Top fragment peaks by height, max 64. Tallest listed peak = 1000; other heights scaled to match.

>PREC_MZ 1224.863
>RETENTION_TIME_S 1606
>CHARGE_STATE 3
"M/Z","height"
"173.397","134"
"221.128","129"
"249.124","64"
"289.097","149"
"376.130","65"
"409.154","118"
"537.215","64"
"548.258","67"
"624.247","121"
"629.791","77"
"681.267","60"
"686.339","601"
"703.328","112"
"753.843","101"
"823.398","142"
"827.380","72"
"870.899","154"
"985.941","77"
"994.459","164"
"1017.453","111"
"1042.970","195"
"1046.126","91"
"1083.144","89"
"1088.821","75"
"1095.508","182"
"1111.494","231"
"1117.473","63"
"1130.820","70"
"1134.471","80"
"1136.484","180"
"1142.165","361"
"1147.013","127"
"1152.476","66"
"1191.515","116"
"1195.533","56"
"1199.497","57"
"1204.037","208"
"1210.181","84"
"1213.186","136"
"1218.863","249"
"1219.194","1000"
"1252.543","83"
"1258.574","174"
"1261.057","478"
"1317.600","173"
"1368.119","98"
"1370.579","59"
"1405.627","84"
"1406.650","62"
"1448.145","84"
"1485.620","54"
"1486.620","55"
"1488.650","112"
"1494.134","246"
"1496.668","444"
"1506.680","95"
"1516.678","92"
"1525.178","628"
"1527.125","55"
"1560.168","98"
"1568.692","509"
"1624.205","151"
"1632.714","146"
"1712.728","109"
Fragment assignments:
221.128	a2
249.124	b2
289.097	C(cam)Q internal
376.130	C(cam)QS internal
409.154	b3
537.215	b4
548.258	y9++
624.247	b5
629.791	y10++
681.267	b6
686.339	y5
703.328	y11++
753.843	y12++
823.398	y6
827.380	y13++
870.899	y14++
985.941	y16++
994.459	y8
1042.970	y17++
1088.821	y28+++
1095.508	y9
1111.494	y18++
1134.471	b20++
1142.165	y29+++
1147.013	y19++
1152.476	b10
1195.533	y20-NH3++
1199.497	b21-NH3++
1204.037	y20++
1218.863	precursor-H2O+++
1219.194	precursor-NH3+++
1252.543	y21-NH3++
1258.574	y10
1261.057	y21++
1317.600	y22++
1368.119	y23++
1405.627	y11
1448.145	y24++
1485.620	b26-NH3++
1494.134	b26++
1496.668	y25++
1506.680	y12
1516.678	y26-NH3++
1525.178	y26++
1560.168	y27-NH3++
1568.692	y27++
1624.205	y28-NH3++
1632.714	y28++
1712.728	y29++
Plausible peptides:
  TFC(cam)QSGPC(cam)TINNAHNTESFTFYTGNHPHNYR (99%)
Intensity explained: 86%; Bonds covered: 23 of 30; Neutral mass: 3671.567 Da; Order not shown by the fragments: T1-F2, T16-E17, G24-N25, P27-R31

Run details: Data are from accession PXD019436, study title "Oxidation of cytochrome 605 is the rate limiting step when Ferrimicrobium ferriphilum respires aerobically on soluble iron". Source species: Ferrimicrobium acidiphilum DSM 19497. The sample: run type: fraction series; strain: DSM 19497; material: cells; fraction: basic reverse phase fraction 11. Proteins were subjected to digestion with trypsin. Which instrument and fragmentation? Orbitrap Fusion and HCD.